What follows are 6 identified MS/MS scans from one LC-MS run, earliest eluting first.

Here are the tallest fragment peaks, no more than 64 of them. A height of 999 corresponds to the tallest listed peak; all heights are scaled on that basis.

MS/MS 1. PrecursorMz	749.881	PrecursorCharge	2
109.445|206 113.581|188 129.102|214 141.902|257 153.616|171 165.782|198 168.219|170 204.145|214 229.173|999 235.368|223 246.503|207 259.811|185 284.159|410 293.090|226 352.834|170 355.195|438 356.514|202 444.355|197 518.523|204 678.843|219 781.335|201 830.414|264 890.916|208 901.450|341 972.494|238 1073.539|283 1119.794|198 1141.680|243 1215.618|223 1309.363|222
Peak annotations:
- y10, 830.414
- y11, 901.450
- y12, 972.494
- y13, 1073.539
- y15, 1215.618
- b3, 284.159
- b4, 355.195
Best hit: (+42.01)-AAVAATAAAKGNGGGGGR
Chance of being right: 0.90
Mods: acetylation on the N-terminus | Precursor neutral mass: 1497.747 Da | Order not shown by the fragments: A1-V3, A9-R18

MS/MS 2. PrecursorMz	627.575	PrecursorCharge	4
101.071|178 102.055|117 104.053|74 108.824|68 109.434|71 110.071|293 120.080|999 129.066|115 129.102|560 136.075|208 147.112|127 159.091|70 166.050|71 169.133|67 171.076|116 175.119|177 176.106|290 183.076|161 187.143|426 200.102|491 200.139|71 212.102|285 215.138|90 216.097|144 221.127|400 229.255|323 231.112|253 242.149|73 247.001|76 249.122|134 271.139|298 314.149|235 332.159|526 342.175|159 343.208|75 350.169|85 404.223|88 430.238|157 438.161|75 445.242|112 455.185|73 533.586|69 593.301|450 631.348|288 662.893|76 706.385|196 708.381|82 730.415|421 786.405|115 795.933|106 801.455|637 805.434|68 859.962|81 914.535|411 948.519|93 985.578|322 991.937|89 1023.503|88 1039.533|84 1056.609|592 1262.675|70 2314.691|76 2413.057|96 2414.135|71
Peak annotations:
- y1, 175.119
- y3, 343.208
- y4, 430.238
- y5, 593.301
- y6, 706.385
- y8, 948.519
- y11, 1262.675
- y14^2, 795.933
- b2, 249.122
- b3, 350.169
- b18^2, 1039.533
- b2-H2O, 231.112
- b3-H2O, 332.159
- b4-H2O, 445.242
- a2, 221.127
- int(PNQD), 455.185
- Imm-Q, 101.071
- Imm-E, 102.055
- Imm-F, 120.080
- Imm-Y, 136.075
Best hit: FTTIPNQDSQLGKENKLYSPAR
Chance of being right: 0.90
Mods: none | Precursor neutral mass: 2506.271 Da | Order not shown by the fragments: F1-T2, I4-D8, S9-L11, G12-E14, N15-K16, P20-A21

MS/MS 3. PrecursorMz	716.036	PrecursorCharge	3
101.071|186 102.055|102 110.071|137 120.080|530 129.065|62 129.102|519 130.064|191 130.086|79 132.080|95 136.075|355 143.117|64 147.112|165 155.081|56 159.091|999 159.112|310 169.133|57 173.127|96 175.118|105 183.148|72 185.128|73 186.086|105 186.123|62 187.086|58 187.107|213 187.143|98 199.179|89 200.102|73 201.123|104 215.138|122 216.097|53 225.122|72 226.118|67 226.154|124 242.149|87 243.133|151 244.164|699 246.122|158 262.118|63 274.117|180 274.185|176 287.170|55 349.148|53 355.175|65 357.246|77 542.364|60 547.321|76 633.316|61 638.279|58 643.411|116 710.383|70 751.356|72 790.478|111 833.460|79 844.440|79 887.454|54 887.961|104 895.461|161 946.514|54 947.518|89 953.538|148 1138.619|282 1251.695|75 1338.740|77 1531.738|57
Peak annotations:
- y1, 147.112
- y2, 244.164
- y3, 357.246
- y5, 542.364
- y6, 643.411
- y7, 790.478
- y8, 953.538
- y10, 1138.619
- y11, 1251.695
- y12, 1338.740
- y16^2, 887.454
- b2, 187.107
- y1-H2O, 129.102
- y1-NH3, 130.086
- y2-H2O, 226.154
- b3-H2O, 355.175
- a2, 159.112
- int(SL-CO), 173.127
- int(GQ), 186.086
- int(GK), 186.123
- int(SL), 201.123
- int(SW-CO), 246.122
- int(FN), 262.118
- int(SW), 274.117
- int(TGK), 287.170
- int(SFN), 349.148
- Imm-Q, 101.071
- Imm-F, 120.080
- Imm-Y, 136.075
- Imm-W, 159.091
- y16^2 M+1, 887.961
Best hit: VSWSSFNSLGQYFTGKIPK
Chance of being right: 0.99
Mods: none | Precursor neutral mass: 2145.086 Da | Order not shown by the fragments: V1-S2, S4-N7, G10-Q11, G15-K16

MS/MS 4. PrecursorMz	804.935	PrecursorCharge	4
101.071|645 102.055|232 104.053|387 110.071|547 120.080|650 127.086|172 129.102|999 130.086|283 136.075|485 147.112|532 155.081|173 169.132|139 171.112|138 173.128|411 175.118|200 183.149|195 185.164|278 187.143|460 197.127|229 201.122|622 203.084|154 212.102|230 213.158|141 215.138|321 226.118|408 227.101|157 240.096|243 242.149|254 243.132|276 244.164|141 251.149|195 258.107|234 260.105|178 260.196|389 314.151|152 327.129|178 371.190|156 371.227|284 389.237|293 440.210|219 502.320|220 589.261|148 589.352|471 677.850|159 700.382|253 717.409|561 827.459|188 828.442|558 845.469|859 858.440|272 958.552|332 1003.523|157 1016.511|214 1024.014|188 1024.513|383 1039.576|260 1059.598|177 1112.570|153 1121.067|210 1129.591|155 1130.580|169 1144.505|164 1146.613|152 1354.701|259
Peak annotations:
- y1, 147.112
- y2, 260.196
- y3, 389.237
- y4, 502.320
- y5, 589.352
- y6, 717.409
- y7, 845.469
- y8, 958.552
- y9, 1059.598
- b2, 201.122
- b5, 589.261
- b14^2, 828.442
- y1-H2O, 129.102
- y1-NH3, 130.086
- y3-H2O, 371.227
- y6-NH3, 700.382
- y7-H2O, 827.459
- b3-H2O, 314.151
- b21-H2O^2, 1121.067
- a2, 173.128
- int(LG), 171.112
- int(TL-CO), 187.143
- int(TL-H2O), 197.127
- int(TL), 215.138
- int(QE-H2O), 240.096
- int(QL), 242.149
- int(EL), 243.132
- int(QE), 258.107
- int(MQ), 260.105
- int(QEL), 371.190
- Imm-Q, 101.071
- Imm-E, 102.055
- Imm-M, 104.053
Best hit: ISMQELEELRKQLGSVATGSTLQQSLELK
Chance of being right: 0.90
Mods: none | Precursor neutral mass: 3215.711 Da | Order not shown by the fragments: I1-S2, M3-E5, L6-G14, S15-S20

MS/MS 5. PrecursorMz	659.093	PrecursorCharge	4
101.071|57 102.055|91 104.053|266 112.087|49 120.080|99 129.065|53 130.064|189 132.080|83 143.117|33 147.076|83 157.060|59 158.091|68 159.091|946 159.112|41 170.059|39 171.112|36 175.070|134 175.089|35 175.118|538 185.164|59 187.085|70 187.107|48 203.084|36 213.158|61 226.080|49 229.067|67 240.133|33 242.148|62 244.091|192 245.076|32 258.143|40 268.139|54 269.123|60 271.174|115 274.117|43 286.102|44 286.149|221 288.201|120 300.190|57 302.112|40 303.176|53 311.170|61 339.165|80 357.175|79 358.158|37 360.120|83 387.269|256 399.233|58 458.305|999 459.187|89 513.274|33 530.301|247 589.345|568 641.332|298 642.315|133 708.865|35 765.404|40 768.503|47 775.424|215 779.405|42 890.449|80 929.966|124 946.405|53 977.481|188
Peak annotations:
- y1, 175.118
- y2, 288.201
- y3, 387.269
- y4, 458.305
- y5, 589.345
- y6, 775.424
- y7, 890.449
- y8, 977.481
- b2, 175.070
- b8, 946.405
- b14^2, 779.405
- b17^2, 929.966
- y1-NH3, 158.091
- y2-NH3, 271.174
- b2-H2O, 157.060
- b3-H2O, 286.102
- a2, 147.076
- int(AV-CO), 143.117
- int(SV-CO), 159.112
- int(AV), 171.112
- int(MA-CO), 175.089
- int(VL-CO), 185.164
- int(SV), 187.107
- int(MA), 203.084
- int(VL), 213.158
- int(ASV-H2O), 240.133
- int(ED), 245.076
- int(ASV), 258.143
- int(DW-CO), 274.117
- int(SVL), 300.190
- int(DW), 302.112
- int(ELR), 399.233
- Imm-E, 102.055
- Imm-M, 104.053
- Imm-R-NH3, 112.087
- Imm-W, 159.091
Best hit: SSEDEELRKLASVLVSDWMAVIR
Chance of being right: 0.99
Mods: none | Precursor neutral mass: 2632.343 Da | Order not shown by the fragments: E3-R8, K9-L14

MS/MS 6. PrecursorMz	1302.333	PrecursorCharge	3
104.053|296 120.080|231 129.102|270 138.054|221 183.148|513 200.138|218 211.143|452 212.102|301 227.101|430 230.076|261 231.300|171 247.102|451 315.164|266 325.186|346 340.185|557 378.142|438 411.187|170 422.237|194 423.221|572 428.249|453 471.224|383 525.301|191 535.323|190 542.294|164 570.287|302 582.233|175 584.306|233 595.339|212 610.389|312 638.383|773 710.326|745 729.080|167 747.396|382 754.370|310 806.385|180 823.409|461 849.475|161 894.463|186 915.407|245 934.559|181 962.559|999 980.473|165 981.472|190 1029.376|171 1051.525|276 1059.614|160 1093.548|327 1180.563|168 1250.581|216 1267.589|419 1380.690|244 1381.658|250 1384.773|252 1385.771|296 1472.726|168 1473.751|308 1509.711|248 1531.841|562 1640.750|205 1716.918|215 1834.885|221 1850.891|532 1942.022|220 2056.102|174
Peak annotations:
- y2, 247.102
- y3, 378.142
- y5, 582.233
- y6, 710.326
- y7, 823.409
- y9, 1051.525
- y10, 1180.563
- y11, 1267.589
- y12, 1380.690
- y13, 1509.711
- y14, 1640.750
- y16, 1850.891
- b2, 200.138
- b3, 315.164
- b4, 428.249
- b5, 525.301
- b6, 638.383
- b8, 849.475
- b9, 962.559
- b10, 1059.614
- b13, 1384.773
- b14, 1531.841
- b18, 1942.022
- y2-NH3, 230.076
- y7-NH3, 806.385
- y11-NH3, 1250.581
- a6, 610.389
- a9, 934.559
- int(IP-CO), 183.148
- int(IP), 211.143
- int(PN), 212.102
- int(PE), 227.101
- int(IPN), 325.186
- int(PEL), 340.185
- int(PSPE), 411.187
- int(PIPN), 422.237
- int(PPLD), 423.221
- int(PLME), 471.224
- int(PIPNL), 535.323
- int(PPLDF), 570.287
- int(PLMEL), 584.306
- Imm-M, 104.053
- Imm-F, 120.080
- b13 M+1, 1385.771
Best hit: AKDIPIPNLPPLDFPSPELPLMELSEDILKGFMNN
Chance of being right: 0.99
Mods: none | Precursor neutral mass: 3903.977 Da | Order not shown by the fragments: A1-K2, P7-N8, P11-D13, P15-E18, P20-L21, D27-I28, G31-F32

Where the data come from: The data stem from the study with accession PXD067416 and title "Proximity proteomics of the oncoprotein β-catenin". This sample is of Homo sapiens origin. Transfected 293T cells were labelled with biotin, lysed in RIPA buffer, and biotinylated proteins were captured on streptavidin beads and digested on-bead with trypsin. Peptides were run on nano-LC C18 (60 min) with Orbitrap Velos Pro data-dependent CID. Sample conditions: strain: HEK293T; material: cells, streptavidin pull-down of biotinylated proteins; treatment: biotin; dose: 500 µM biotin; time: 3 h biotin labelling; medium: DMEM with 10% fetal bovine serum. The digest was prepared with trypsin. The instrument in this experiment was LTQ Orbitrap Velos; ions were fragmented by HCD.